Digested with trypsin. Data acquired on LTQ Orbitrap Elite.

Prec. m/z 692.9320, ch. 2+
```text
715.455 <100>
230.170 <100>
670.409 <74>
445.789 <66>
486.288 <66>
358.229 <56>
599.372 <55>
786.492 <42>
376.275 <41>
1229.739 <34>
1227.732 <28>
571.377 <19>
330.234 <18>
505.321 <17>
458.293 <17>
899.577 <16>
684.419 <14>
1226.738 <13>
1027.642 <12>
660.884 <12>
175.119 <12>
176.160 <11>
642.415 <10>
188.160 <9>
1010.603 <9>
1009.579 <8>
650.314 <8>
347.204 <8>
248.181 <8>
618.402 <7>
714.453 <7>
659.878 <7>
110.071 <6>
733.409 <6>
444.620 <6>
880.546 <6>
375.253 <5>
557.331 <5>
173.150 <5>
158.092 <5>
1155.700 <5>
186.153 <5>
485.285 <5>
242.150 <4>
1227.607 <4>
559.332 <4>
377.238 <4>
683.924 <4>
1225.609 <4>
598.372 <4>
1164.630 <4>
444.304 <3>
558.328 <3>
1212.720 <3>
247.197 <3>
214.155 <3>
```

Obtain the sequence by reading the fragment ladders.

With a charge of 2+, the precursor at m/z 692.9320 amounts to 1383.849 Da as a neutral molecule.

y ions in order from the C-terminus, measured from water plus a proton (19.018):
y1 376.275: +357.257 = K(+229.16)
y2 505.321: +129.046 = E
y3 618.402: +113.081 = L/I
y4 715.455: +97.053 = P
y5 786.492: +71.037 = A
y6 899.577: +113.085 = L/I
y7 1027.642: +128.065 = Q
Whole peptide (MH+) minus the last y ion: 357.21 = Q with the terminal +229.16

b-ion series, N-terminus onward, starting at 1.007 (a proton):
b1 358.229: +357.222 = Q with the terminal +229.16
b2 486.288: +128.059 = Q
b3 599.372: +113.084 = L/I
b4 670.409: +71.037 = A
b6 880.546: +210.137 = tentatively L/I + P, order unknown
b7 1009.579: +129.033 = E
Beyond the last b ion, up to the whole peptide (MH+, less water): 357.27 = K(+229.16)

Match: [TMT6plex]-QQLAPLEK[TMT6plex], calculated mass 1383.849 Da. Caveat: nothing in these steps tells L from I.

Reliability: 0.99
Assigned peaks: 715.46 y4, 230.17 cleaved tag, 670.41 b4, 486.29 b2, 358.23 b1, 599.37 b3, 786.49 y5, 376.28 y1, 571.38 a3, 330.23 a1, 505.32 y2, 458.29 a2, 899.58 y6, 684.42 parent-NH3++, 1027.64 y7, 642.42 a4, 1010.60 y7-NH3, 1009.58 b7, 618.40 y3, 880.55 b6, 242.15 int QL, 683.92 parent-H2O++, 214.16 int QL-CO